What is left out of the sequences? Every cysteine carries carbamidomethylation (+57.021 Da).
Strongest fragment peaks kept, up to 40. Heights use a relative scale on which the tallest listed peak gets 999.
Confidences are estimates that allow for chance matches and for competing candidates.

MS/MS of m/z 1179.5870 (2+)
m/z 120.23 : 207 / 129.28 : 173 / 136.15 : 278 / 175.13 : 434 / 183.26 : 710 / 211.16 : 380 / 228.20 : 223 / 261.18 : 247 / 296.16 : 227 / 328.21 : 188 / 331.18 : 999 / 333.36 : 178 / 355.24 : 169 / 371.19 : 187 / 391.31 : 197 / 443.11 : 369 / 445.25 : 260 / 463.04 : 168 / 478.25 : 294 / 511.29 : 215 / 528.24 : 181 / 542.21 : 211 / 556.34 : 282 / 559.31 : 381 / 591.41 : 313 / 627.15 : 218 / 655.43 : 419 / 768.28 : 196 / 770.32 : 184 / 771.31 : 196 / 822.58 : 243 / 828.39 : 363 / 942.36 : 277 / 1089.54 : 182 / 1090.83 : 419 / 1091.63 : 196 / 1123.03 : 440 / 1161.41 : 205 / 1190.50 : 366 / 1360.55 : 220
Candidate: LPPTM(+15.99)VIDDAVTFNGPDIDGVR [almost certain, 99%]
Precursor error: +0.9 ppm | Bond coverage: 14 of 21 | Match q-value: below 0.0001 | Residues the ladder does not order: P3-M5, A10-V11, P16-D17, I18-D19, G20-V21
Ions assigned: 331.18 y3, 183.26 a2, 1123.03 y21++, 175.13 y1, 655.43 b6, 559.31 y5, 211.16 b2, 1190.50 y11, 828.39 y8, 556.34 b5, 942.36 y9, 1360.55 y13, 542.21 y5-NH3, 120.23 F immonium, 391.31 b4-H2O, 768.28 b7, 771.31 y7, 1089.54 y10, 528.24 a5

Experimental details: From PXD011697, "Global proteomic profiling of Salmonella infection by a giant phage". organism=Salmonella phage SPN3US. Conditions of this sample: material: cells; medium: M9CA medium with glucose. The peptides come from proteins digested with trypsin. The instrument used was Orbitrap Fusion Lumos. Fragments were measured at unit resolution, so match them within 0.5 m/z.